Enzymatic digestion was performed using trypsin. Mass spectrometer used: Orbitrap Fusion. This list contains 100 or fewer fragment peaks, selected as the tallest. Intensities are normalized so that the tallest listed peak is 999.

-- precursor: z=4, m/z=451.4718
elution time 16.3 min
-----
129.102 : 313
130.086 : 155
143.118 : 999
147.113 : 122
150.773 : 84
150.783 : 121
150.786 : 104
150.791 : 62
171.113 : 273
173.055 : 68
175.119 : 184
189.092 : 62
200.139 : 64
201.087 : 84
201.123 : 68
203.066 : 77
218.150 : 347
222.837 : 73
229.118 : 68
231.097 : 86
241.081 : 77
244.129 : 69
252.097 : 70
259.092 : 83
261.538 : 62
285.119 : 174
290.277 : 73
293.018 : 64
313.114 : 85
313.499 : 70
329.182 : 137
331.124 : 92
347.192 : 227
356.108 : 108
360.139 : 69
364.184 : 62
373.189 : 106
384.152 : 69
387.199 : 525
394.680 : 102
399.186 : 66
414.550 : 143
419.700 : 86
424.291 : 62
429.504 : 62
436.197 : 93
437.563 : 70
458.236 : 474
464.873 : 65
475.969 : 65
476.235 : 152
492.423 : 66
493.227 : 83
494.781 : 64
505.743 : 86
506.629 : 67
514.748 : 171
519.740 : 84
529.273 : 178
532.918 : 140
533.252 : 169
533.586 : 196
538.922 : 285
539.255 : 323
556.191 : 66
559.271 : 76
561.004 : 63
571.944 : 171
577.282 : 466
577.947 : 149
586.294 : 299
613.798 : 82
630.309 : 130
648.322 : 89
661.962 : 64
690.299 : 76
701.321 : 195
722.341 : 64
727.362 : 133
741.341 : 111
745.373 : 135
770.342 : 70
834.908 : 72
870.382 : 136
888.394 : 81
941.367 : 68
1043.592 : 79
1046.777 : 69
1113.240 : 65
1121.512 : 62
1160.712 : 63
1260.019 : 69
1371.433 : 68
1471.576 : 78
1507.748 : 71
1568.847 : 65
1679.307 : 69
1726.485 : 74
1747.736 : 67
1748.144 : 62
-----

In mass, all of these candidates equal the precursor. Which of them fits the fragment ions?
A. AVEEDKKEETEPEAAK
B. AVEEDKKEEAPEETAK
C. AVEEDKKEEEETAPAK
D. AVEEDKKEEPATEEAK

Candidate D.

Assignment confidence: very high, 99%
What each peak is:
mz,ion
147.11,y1
218.15,y2
347.19,y3
476.24,y4
577.28,y5
648.32,y6
745.37,y7
373.19,y7++
577.95,y15+++
171.11,b2
613.80,b11++
129.10,y1-H2O
130.09,y1-NH3
200.14,y2-H2O
201.12,y2-NH3
329.18,y3-H2O
559.27,y5-H2O
630.31,y6-H2O
727.36,y7-H2O
364.18,y7-H2O++
493.23,y9-H2O++
143.12,a2
360.14,internal-TEE
399.19,internal-EPAT